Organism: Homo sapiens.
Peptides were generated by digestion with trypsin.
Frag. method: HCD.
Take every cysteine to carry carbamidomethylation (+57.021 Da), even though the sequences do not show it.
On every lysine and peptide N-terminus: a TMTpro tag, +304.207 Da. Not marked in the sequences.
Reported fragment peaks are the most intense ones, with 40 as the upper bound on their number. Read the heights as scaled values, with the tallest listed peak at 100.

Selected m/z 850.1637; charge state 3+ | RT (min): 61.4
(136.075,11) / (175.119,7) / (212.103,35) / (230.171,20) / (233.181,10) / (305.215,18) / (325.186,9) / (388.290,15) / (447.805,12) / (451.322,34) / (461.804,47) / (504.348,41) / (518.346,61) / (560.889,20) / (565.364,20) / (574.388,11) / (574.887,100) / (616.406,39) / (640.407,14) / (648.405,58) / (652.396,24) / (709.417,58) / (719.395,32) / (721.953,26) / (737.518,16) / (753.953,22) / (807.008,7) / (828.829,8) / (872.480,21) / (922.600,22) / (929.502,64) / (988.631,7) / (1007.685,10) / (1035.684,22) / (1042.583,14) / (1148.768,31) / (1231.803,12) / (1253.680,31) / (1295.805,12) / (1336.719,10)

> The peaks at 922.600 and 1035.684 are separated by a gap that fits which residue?
The spacing of 113.084 matches leucine or isoleucine (L/I), whose residue mass is 113.084.

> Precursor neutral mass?
By the relation M = (m/z − 1.00728) × 3, M is 2547.469 Da.

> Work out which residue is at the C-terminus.
K, lysine.

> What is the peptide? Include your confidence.
KGQILM[Oxidation]PNIGYGSNK
Estimated confidence: 99%

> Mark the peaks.
451.322	y(1)
565.364	y(2)
652.396	y(3)
709.417	y(4)
872.480	y(5)
929.502	y(6)
1042.583	y(7)
1253.680	y(9)
737.518	b(1)
922.600	b(3)
461.804	b(3)^2
1035.684	b(4)
518.346	b(4)^2
1148.768	b(5)
574.887	b(5)^2
1295.805	b(6)
648.405	b(6)^2
753.953	b(8)^2
1336.719	y(10)-CH4SO
1231.803	b(6)-CH4SO
1007.685	a(4)
828.829	prec-CH4SO^3
212.103	int PN
325.186	int PNI
136.075	imm(Y)
305.215	intact tag

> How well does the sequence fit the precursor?
Expected m/z 850.1628; deviation +1.1 ppm.